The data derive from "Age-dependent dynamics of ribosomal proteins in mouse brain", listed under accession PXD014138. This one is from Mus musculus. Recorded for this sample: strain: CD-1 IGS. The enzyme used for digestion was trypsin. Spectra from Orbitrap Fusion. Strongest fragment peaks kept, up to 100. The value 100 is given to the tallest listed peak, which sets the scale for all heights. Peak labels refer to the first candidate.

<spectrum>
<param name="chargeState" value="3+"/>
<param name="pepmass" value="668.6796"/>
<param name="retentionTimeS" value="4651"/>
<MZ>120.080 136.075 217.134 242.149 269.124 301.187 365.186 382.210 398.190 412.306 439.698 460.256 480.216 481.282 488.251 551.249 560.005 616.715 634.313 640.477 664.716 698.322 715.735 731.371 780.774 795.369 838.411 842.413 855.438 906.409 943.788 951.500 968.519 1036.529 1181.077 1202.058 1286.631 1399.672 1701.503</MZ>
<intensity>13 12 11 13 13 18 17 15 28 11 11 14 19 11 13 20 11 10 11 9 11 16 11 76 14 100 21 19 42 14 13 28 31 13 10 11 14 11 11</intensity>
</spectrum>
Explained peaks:
y3 +AM[Oxidation]K 365.186
y4 +D 480.216
y5 +A 551.249
y6 +F 698.322
y7 +P 795.369
y7++ 398.190
y9 +LQ 1036.529
b3 +GPN 269.124
b4 +I 382.210
b5 +V 481.282
b9 855.438
b10 +I 968.519
y3-CH4SO 301.187
y7-CH4SO 731.371
y8-NH3 906.409
b9-NH3 838.411
b10-NH3 951.500
int LQ 242.149
imm. F 120.080
imm. Y 136.075
Assignment: GPNIVGPYGILQPFADAM[Oxidation]K
How sure: 0.99
PTMs: oxidation on M18; Molecular formula: C92H142N22O26S; Theoretical neutral mass: 2003.0186 Da; Explained intensity: 70%; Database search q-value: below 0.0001; Precursor neutral mass: 2003.017 Da; Order not fixed by the main ion series: G1-N3, G6-G9, L11-Q12, A17-K19